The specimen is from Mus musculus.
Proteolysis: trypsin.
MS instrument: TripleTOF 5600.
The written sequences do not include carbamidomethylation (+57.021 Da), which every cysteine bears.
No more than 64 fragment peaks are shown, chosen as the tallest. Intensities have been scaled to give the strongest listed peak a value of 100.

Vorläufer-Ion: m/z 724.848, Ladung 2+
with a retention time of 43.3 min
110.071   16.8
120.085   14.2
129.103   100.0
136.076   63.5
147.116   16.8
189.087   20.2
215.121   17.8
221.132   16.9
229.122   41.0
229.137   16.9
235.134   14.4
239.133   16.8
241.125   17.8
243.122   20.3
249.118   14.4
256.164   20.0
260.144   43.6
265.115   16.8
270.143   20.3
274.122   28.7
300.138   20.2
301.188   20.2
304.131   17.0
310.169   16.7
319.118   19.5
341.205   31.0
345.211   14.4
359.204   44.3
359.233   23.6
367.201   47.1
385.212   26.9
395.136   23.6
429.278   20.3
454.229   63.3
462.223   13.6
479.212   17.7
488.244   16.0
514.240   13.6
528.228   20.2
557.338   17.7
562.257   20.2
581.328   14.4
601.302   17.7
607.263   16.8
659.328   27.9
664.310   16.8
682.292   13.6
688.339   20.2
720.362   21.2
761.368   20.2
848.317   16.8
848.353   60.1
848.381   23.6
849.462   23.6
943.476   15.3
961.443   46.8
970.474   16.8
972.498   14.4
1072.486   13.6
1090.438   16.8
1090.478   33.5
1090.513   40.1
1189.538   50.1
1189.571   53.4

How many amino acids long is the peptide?
The peptide is 12 residues long.

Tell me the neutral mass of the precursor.
1447.681 Da, where the mass equals 2 times (m/z − 1.00728).

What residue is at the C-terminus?
K, that is, lysine.

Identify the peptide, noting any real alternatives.
MKVELCSFSGYK (near certain, 99%)

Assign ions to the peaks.
129.103 -> y1-H2O+, 136.076 -> immonium Y, 147.116 -> y1+, 260.144 -> b2+, 341.205 -> b3-H2O+, 367.201 -> y3+, 454.229 -> y4+, 601.302 -> y5+, 659.328 -> y11++, 688.339 -> y6+, 761.368 -> b6+, 848.353 -> y7+, 961.443 -> y8+, 1072.486 -> y9-H2O+, 1090.478 -> y9+, 1189.571 -> y10+

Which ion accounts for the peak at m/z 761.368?
The peak at m/z 761.368 comes from b6+, that is, the first 6 residues (MKVELC), charge 1+.

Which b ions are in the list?
b2 and b6.

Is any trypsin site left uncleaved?
1, on the C-terminal side of K2.